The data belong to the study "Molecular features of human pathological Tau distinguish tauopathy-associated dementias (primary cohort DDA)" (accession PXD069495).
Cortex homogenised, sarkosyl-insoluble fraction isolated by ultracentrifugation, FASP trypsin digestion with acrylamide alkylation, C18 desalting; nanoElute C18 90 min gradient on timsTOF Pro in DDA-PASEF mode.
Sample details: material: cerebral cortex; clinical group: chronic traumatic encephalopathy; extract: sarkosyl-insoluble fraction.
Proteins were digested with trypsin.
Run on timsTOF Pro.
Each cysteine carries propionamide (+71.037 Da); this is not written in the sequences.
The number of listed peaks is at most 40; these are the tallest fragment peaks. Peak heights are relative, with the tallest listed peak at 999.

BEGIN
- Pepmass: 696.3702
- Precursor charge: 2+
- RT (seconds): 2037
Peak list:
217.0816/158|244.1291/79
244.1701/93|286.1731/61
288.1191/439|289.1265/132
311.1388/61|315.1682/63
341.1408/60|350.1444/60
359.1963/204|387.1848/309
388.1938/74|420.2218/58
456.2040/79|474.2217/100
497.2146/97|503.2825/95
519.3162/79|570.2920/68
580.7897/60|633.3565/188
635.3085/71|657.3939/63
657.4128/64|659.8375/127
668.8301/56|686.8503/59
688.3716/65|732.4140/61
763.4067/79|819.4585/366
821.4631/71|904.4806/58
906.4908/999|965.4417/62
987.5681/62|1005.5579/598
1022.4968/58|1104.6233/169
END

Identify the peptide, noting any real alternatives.
SEAVVSSVNTVATK (0.99)

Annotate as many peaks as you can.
{"217.0816": "b2", "288.1191": "b3", "315.1682": "internal VNT", "387.1848": "b4", "503.2825": "y10^2", "519.3162": "y5", "633.3565": "y6", "819.4585": "y8", "906.4908": "y9", "1005.5579": "y10", "1104.6233": "y11"}

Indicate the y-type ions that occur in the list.
y5, y6, y8, y9, y10 and y11.